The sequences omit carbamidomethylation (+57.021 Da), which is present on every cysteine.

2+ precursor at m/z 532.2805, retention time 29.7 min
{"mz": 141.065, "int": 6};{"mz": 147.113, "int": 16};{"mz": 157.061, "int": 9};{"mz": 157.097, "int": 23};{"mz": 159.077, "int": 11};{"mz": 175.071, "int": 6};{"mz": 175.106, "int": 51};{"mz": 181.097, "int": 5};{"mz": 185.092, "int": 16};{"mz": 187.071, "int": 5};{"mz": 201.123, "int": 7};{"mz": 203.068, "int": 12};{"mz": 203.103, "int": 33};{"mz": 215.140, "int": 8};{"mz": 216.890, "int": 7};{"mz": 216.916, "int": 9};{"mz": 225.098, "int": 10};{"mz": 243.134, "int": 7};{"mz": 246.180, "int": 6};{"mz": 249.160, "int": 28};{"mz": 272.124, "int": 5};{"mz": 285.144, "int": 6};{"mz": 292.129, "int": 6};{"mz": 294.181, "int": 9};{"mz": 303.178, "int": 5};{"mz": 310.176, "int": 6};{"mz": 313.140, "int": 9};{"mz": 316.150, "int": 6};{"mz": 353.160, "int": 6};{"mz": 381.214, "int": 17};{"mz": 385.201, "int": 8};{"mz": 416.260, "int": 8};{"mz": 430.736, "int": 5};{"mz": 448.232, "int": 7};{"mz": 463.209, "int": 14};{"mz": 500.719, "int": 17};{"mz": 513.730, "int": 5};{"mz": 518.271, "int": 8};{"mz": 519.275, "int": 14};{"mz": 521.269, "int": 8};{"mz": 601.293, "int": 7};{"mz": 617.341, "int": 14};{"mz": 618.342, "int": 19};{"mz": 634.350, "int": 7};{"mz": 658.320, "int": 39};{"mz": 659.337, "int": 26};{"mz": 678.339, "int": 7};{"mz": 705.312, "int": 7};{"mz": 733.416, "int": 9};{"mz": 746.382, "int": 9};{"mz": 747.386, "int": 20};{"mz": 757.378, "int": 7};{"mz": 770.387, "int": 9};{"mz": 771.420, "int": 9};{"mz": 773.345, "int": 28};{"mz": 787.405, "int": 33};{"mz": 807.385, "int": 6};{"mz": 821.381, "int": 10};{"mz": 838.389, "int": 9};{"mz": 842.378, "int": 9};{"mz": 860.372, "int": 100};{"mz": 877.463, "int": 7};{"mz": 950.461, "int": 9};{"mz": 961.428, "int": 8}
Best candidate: LYQDQLQR
Match confidence: strong
Modifications: none
Formula: C46H74N14O15
Share of listed intensity explained: 15%
Cleavages seen: 5 of 7
Organism: Bos taurus
Measured neutral mass: 1062.546 Da
Order taken from the database: D4-Q5, Q7-R8
Identified fragments: 787.405 y(6), 249.160 a(2), 659.337 y(5), 770.387 y(6)-NH3, 950.461 y(7), 416.260 y(3), 385.201 y(6)-H2O^2+, 303.178 y(2)
Probable second peptide in the scan: TTSDGGYSFK [z=2] - 147.113 y(1), 203.103 b(2), 294.181 y(2), 381.214 y(3), 601.293 y(5), 658.320 y(6), 773.345 y(7), 860.372 y(8), 961.428 y(9)

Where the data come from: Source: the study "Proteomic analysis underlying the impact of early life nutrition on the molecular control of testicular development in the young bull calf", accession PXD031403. Sample organism: Bos taurus. Conditions of this sample: material: testes parenchyma. Enzymatic digestion was performed using trypsin. MS instrument: Q Exactive | fragmentation: HCD.